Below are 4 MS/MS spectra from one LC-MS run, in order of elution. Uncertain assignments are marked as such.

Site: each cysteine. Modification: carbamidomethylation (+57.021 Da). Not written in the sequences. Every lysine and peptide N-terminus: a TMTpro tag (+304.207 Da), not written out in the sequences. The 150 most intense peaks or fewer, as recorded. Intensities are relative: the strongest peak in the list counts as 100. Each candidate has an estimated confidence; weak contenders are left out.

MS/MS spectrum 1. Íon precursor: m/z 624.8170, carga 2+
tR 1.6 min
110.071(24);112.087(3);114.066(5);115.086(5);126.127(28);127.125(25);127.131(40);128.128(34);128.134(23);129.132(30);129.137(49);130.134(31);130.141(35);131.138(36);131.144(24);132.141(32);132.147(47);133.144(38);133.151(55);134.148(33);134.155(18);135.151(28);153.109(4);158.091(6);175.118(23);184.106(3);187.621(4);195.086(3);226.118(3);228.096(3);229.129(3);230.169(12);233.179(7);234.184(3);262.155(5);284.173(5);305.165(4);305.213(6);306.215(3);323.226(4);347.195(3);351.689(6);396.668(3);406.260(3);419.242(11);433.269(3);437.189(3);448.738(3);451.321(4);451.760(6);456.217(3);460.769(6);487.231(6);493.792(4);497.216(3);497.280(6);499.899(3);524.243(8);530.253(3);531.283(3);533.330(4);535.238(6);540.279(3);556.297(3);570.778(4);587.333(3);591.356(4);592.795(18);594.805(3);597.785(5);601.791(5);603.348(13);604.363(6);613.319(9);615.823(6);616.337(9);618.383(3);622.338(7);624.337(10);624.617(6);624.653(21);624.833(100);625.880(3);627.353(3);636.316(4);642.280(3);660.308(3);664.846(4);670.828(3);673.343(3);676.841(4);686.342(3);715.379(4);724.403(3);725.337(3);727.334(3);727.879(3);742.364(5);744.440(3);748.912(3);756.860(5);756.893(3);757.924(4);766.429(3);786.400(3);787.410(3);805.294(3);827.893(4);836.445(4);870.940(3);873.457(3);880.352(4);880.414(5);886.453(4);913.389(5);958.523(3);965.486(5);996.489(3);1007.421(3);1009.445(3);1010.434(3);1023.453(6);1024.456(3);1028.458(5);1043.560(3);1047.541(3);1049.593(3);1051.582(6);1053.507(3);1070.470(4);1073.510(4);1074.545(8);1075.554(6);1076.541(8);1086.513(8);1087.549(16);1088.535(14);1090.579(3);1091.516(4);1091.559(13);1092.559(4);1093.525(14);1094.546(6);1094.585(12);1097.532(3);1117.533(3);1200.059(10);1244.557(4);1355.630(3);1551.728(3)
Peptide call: SDEGHPFR
Chance of being right: 30%
Peak annotations: 110.071 -> imm. H | 112.087 -> imm. R-17 | 126.127 -> tag reporter | 127.125 -> tag reporter | 127.131 -> tag reporter | 128.128 -> tag reporter | 128.134 -> tag reporter | 129.132 -> tag reporter | 129.137 -> tag reporter | 130.134 -> tag reporter | 130.141 -> tag reporter | 131.138 -> tag reporter | 131.144 -> tag reporter | 132.141 -> tag reporter | 132.147 -> tag reporter | 133.144 -> tag reporter | 133.151 -> tag reporter | 134.148 -> tag reporter | 134.155 -> tag reporter | 135.151 -> tag reporter | 158.091 -> y1-17 | 175.118 -> y1 | 305.165 -> y2-17 | 305.213 -> intact tag | 419.242 -> y3 | 556.297 -> y4 | 613.319 -> y5 | 636.316 -> b3 | 725.337 -> y6-17 | 742.364 -> y6

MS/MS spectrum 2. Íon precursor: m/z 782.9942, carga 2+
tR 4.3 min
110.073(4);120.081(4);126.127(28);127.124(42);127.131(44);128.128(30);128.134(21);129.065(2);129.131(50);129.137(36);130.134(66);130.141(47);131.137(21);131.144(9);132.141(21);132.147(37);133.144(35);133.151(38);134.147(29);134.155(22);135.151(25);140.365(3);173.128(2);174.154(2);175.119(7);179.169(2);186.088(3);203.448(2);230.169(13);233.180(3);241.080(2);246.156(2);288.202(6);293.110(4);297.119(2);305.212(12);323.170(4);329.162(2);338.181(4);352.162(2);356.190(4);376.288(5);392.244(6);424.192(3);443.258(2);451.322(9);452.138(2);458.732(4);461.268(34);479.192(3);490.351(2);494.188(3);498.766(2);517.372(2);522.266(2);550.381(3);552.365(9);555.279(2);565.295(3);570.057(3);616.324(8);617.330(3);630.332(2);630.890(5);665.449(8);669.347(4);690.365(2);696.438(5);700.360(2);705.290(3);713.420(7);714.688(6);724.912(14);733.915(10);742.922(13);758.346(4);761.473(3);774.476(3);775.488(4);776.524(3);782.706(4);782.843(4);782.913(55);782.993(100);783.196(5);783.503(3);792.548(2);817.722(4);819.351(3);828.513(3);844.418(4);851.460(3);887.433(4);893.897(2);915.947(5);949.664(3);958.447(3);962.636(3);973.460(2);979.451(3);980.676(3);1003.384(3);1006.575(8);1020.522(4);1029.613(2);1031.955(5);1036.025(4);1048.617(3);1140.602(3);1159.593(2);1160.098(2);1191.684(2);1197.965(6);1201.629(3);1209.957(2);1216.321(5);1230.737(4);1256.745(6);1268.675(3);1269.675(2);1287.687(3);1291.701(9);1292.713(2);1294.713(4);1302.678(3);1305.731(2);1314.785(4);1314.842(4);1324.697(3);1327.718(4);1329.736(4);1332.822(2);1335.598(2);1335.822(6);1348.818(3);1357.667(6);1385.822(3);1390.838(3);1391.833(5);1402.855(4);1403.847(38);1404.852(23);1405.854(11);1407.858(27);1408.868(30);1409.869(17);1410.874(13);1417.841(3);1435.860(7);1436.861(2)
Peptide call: unassigned

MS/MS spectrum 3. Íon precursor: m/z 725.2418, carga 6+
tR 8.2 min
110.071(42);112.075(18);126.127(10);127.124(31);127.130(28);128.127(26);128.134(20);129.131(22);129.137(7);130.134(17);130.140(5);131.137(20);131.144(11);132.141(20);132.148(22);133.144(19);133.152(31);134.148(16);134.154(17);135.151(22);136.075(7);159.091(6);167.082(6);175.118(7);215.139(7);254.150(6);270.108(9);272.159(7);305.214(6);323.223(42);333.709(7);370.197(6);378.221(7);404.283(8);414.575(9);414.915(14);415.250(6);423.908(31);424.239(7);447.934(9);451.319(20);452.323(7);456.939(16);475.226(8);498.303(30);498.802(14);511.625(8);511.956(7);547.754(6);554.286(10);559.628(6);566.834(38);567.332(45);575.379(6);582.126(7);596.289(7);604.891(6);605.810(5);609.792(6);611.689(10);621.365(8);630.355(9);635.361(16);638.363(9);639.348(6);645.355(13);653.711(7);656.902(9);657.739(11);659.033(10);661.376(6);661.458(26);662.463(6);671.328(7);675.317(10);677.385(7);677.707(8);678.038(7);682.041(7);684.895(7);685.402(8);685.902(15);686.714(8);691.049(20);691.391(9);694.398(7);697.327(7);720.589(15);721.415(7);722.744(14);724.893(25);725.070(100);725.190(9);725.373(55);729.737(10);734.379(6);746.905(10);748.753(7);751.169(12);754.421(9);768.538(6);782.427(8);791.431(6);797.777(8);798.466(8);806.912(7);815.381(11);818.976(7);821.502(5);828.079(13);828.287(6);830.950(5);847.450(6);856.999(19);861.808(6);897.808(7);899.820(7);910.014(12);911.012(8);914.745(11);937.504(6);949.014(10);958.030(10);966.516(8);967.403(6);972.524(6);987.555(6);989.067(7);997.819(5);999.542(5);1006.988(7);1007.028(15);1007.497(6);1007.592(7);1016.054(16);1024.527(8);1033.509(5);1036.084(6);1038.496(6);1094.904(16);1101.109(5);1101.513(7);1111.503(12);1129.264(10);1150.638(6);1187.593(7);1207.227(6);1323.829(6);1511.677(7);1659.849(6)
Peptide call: unknown

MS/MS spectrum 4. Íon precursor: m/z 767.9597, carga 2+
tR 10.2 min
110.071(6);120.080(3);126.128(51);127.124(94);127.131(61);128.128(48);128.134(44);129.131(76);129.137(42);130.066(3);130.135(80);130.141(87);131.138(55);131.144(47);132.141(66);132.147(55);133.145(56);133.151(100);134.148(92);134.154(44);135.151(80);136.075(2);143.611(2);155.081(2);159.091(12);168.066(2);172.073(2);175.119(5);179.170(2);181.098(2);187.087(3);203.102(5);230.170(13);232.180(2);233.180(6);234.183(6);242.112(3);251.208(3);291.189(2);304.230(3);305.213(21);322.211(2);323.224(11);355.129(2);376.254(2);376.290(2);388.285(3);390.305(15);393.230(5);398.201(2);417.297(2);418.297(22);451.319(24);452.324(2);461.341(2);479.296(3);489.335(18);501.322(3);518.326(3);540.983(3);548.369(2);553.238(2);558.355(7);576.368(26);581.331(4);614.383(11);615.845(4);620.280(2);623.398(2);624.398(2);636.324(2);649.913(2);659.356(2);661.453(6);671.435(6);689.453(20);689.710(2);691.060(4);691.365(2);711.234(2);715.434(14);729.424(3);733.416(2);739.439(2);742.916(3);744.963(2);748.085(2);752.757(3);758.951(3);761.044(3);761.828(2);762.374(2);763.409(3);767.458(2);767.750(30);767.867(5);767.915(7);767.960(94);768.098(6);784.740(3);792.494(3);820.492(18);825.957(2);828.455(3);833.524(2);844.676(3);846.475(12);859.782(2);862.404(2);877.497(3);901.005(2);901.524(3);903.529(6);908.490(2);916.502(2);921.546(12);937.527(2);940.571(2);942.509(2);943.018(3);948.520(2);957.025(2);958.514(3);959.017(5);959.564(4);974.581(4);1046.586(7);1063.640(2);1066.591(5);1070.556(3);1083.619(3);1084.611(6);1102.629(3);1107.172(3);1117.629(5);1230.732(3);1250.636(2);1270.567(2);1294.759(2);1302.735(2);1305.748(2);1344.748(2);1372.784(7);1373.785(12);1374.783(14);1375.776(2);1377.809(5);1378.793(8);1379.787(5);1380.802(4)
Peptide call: unknown

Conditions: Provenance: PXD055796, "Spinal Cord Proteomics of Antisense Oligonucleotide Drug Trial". Species: Homo sapiens. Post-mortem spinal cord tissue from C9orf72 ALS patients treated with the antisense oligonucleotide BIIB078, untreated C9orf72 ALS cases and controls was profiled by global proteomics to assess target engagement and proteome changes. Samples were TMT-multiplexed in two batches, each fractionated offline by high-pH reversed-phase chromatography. Sample details: run type: fraction series; material: spinal cord tissue; extract: high-pH reversed-phase peptide fraction; fraction: 43. Digestion: trypsin. Mass spectrometer: Orbitrap Astral. Fragmentation method: HCD.